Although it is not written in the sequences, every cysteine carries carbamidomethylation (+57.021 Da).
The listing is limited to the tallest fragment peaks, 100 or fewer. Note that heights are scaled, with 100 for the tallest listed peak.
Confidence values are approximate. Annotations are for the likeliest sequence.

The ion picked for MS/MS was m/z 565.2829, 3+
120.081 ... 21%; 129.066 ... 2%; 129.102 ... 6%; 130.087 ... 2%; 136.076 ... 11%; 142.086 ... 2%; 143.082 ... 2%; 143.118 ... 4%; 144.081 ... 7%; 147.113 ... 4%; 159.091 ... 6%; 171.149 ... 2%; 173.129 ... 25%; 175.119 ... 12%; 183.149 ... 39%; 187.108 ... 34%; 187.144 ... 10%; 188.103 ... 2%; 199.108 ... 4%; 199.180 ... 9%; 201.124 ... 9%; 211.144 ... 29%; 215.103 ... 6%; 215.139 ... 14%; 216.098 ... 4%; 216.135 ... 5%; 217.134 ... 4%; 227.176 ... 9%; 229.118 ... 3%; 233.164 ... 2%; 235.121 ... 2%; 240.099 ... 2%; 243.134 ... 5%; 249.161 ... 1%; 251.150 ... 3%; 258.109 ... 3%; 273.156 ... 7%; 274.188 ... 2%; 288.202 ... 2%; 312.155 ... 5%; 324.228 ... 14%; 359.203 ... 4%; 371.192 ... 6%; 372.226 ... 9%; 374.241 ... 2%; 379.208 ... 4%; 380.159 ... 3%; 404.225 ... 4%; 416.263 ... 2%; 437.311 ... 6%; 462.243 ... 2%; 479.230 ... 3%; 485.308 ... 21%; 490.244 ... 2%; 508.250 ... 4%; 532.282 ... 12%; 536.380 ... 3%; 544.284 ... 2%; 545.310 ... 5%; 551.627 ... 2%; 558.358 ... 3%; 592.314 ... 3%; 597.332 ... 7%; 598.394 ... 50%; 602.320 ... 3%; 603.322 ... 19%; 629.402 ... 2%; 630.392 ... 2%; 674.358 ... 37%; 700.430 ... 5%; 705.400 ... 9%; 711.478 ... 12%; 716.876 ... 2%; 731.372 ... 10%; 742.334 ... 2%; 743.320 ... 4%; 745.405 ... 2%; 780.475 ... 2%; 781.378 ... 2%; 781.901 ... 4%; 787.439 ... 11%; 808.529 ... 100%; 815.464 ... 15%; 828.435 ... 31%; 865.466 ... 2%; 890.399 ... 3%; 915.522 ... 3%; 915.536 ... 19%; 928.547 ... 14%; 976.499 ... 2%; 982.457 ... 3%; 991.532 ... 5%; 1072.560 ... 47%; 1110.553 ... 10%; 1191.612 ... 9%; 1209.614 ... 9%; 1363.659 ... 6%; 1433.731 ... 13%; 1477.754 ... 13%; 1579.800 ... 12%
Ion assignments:
ion	m/z
y1+	175.119
y3+	404.225
y4+	532.282
y5+	603.322
y6+	674.358
y7+	787.439
y9+	991.532
y15+	1579.800
b2+	216.098
y14-NH3++	731.372
y15-NH3++	781.901
b8-H2O+	742.334
b8-NH3+	743.320
a2+	188.103
F immonium	120.081
Suggested sequence: NTSSELAGFIAAQTQR (0.90)
Modifications: none; Chemical formula: C71H116N22O26; Calculated monoisotopic mass: 1692.8431 Da; Backbone bonds with an ion: 9 of 15; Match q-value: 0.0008; Protein: Transport protein USO1 (SMACR_09359, A0A8S8ZFR5); Taxon: Sordaria macrospora; Precursor neutral mass: 1692.827 Da

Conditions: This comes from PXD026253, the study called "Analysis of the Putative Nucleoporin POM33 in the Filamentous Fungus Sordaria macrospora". Source species: Sordaria macrospora. Sample conditions: material: mycelium; medium: biomalt maize medium (BMM), liquid; time: 3 days growth; extract: anti-TagRFP-T pulldown, in-gel tryptic digest. Digested with trypsin. These spectra were measured on Q Exactive HF. Fragments with a clear isotope pattern were recalculated as singly charged ions.